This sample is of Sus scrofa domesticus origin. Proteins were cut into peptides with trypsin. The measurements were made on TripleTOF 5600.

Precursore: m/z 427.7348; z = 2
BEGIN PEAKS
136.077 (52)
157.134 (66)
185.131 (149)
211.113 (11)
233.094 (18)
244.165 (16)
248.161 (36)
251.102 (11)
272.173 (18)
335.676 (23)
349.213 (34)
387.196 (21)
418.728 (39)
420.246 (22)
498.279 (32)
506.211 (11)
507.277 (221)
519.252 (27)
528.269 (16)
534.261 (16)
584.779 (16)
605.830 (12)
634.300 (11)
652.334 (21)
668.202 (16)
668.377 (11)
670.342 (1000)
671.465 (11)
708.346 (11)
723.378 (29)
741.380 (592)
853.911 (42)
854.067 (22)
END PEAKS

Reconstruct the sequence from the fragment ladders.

For precursor m/z 427.7348 and charge 2+: neutral mass 853.455 Da.

y fragments, read from the C-terminus, starting with one water and one proton (19.018):
y2 248.161: +229.143 = a gap that may be K + T (this step gives no order)
y3 349.213: +101.052 = T
y4 420.246: +71.033 = A
y5 507.277: +87.031 = S
y6 670.342: +163.065 = Y
y7 741.380: +71.038 = A
Subtract the last y ion from the whole peptide (MH+): 113.08 = L/I

These steps get as far as LAYSAT[229.143], leaving the gaps open. Mass does not tell L from I, so L stands for either.

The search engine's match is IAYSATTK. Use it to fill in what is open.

The gap of 229.143 is TK, calculated 229.143.
Whole peptide: calculated 853.455 Da, measured 853.455.

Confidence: very high
Ion assignments: {"immonium Y": 136.077, "a2": 157.134, "b2": 185.131, "YS-H2O internal": 233.094, "y2": 248.161, "YS internal": 251.102, "y6++": 335.676, "y3": 349.213, "parent-H2O++": 418.728, "y4": 420.246, "y5": 507.277, "y6-H2O": 652.334, "y6": 670.342, "y7-H2O": 723.378, "y7": 741.380}